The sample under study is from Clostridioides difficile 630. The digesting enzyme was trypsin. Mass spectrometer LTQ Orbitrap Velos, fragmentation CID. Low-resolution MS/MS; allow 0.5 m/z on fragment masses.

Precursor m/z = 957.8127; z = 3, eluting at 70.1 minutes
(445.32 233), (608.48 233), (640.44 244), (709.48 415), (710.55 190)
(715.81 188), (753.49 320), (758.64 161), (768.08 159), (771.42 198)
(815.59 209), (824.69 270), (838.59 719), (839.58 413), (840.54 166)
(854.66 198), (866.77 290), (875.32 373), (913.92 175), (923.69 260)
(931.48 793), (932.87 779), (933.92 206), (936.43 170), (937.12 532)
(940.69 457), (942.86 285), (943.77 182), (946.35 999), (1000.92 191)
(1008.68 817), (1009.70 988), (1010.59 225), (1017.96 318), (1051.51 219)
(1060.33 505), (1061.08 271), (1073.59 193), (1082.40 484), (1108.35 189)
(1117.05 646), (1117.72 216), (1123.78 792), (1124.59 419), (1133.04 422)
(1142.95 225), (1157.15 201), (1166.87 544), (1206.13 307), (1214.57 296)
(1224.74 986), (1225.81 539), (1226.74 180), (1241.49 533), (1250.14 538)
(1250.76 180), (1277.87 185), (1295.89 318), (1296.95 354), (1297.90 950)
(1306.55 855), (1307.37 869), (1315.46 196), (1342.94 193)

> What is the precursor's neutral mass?
2870.416 Da, obtained as 3 × (m/z − 1.00728).

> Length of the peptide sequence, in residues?
28 residues in total.

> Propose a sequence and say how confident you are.
DKSPIVLTDGNTTSFATDGLETYAIGGK, secure, 99%

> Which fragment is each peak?
445.32,y(5)
608.48,y(6)
709.48,y(7)
838.59,y(8)
1008.68,y(10)
1123.78,y(11)
1224.74,y(12)
1295.89,y(13)
866.77,y(17)++
1009.70,y(20)++
1060.33,y(21)++
640.44,b(6)
753.49,b(7)
854.66,b(8)
1342.94,b(13)
715.81,b(14)++
824.69,b(16)++
875.32,b(17)++
932.87,b(18)++
1017.96,b(20)++
1082.40,b(21)++
1133.04,b(22)++
1306.55,b(25)++
1157.15,y(23)-H2O++
815.59,b(16)-H2O++
923.69,y(18)++ or b(18)-H2O++
710.55,y(7) isotope
839.58,y(8) isotope
1124.59,y(11) isotope
1225.81,y(12) isotope

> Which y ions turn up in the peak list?
y5, y6, y7, y8, y10, y11, y12, y13, y17, y20 and y21.

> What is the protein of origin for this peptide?
Cell wall binding protein cwp27 (cwp27, Q188M7), residues 176 to 203.

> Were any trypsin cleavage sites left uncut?
1 left uncut: after K2.

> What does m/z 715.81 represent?
That's b(14)++ at m/z 715.81, in other words the first 14 residues (DKSPIVLTDGNTTS), charge 2+.